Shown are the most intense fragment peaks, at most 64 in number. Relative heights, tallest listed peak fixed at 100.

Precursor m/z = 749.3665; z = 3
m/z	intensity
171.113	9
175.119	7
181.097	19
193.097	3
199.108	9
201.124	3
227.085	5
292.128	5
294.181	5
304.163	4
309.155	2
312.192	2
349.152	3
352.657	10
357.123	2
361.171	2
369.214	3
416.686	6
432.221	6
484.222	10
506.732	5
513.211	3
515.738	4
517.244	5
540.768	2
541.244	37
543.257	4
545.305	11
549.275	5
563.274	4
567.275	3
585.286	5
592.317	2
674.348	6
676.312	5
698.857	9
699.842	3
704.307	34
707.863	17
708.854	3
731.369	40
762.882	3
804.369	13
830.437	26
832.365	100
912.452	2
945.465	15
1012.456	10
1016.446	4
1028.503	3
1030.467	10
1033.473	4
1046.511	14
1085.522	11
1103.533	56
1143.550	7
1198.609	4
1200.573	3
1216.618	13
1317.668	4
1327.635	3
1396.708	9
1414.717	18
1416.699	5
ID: M(+15.99)PS(-18.01)AVGYQPTLGTDVGELQER (confidence 70%)
Peak identities: internal AV at 171.11, y1 at 175.12, b2-CH4SO at 181.10, internal PT at 199.11, b2-H2O at 227.09, internal YQ at 292.13, internal PTL-H2O at 294.18, y2 at 304.16, internal PTL at 312.19, internal GYQ at 349.15, internal PTLG at 369.21, y3 at 432.22, b5 at 484.22, b6 at 541.24, y4 at 545.31, internal PTLGTD at 585.29, y5 at 674.35, a7 at 676.31, y13-H2O++ at 698.86, b7 at 704.31, y13++ at 707.86, y6 at 731.37, y14-H2O++ at 762.88, a8 at 804.37, y7 at 830.44, b8 at 832.37, y8 at 945.47, b10-H2O at 1012.46, y9-H2O at 1028.50, b10 at 1030.47, y9 at 1046.51, y10-H2O at 1085.52, y10 at 1103.53, b11 at 1143.55, y11-H2O at 1198.61, b12 at 1200.57, y11 at 1216.62, y12 at 1317.67, y13-H2O at 1396.71, y13 at 1414.72

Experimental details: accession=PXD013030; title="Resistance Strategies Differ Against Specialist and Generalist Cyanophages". Sample details: organism: Synechococcus; treatment: cyanophage infection. The sample was digested using trypsin. Instrument: Q Exactive, HCD.